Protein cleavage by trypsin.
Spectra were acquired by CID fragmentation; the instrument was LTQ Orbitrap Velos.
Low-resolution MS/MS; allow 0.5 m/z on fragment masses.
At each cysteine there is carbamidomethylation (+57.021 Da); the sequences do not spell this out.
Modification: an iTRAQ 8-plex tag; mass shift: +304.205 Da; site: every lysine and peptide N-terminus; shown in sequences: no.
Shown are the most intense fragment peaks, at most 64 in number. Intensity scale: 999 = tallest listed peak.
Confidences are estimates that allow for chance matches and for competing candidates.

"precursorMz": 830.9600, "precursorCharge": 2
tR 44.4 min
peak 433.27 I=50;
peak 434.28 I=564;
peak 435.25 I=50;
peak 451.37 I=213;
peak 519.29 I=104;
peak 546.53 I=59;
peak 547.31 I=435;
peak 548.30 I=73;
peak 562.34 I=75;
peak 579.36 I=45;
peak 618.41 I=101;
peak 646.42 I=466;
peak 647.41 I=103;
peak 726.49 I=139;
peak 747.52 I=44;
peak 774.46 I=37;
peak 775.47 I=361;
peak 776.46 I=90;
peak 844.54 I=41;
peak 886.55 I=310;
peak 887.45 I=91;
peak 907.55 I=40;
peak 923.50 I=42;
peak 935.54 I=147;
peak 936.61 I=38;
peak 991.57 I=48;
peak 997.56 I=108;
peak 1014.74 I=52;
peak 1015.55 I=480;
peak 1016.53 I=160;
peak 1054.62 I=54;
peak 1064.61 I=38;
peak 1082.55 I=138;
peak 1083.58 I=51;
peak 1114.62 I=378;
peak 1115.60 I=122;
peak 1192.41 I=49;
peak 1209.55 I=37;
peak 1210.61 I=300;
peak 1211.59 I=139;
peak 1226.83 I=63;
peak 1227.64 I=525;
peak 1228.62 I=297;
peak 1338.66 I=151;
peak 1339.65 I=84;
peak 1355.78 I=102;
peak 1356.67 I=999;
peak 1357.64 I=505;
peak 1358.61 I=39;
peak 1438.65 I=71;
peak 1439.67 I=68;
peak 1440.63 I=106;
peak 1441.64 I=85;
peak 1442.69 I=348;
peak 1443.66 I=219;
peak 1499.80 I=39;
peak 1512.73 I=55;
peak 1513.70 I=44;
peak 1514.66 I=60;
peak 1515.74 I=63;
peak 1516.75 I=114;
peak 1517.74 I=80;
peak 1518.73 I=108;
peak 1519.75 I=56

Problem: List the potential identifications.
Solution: ELVECFQK
How sure: 99%
Other possibilities: none

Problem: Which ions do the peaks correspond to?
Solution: y_1 = 451.37; y_2 = 579.36; y_3 = 726.49; y_4 = 886.55; y_5 = 1015.55; y_6 = 1114.62; y_7 = 1227.64; b_1 = 434.28; b_2 = 547.31; b_3 = 646.42; b_4 = 775.47; b_5 = 935.54; b_6 = 1082.55; b_7 = 1210.61; y_1-18 = 433.27; y_2-17 = 562.34; y_5-18 = 997.56; b_6-18 = 1064.61; a_2 = 519.29; a_3 = 618.41; a_4 = 747.52; a_5 = 907.55; a_6 = 1054.62; b_1 isotope = 435.25; b_2 isotope = 548.30; b_3 isotope = 647.41; b_4 isotope = 776.46; y_4 isotope = 887.45; b_5 isotope = 936.61; y_5 isotope = 1016.53; b_6 isotope = 1083.58; y_6 isotope = 1115.60; b_7 isotope = 1211.59; y_7 isotope = 1228.62

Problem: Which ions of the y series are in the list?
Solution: y1, y2, y3, y4, y5, y6 and y7.

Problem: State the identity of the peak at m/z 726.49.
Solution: The peak at m/z 726.49 is assigned to y_3, which represents the last 3 residues (FQK), charge 1+.

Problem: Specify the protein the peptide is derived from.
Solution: Delta(3,5)-Delta(2,4)-dienoyl-CoA isomerase, mitochondrial (Ech1, Q62651, Rattus norvegicus), residues 87 to 94.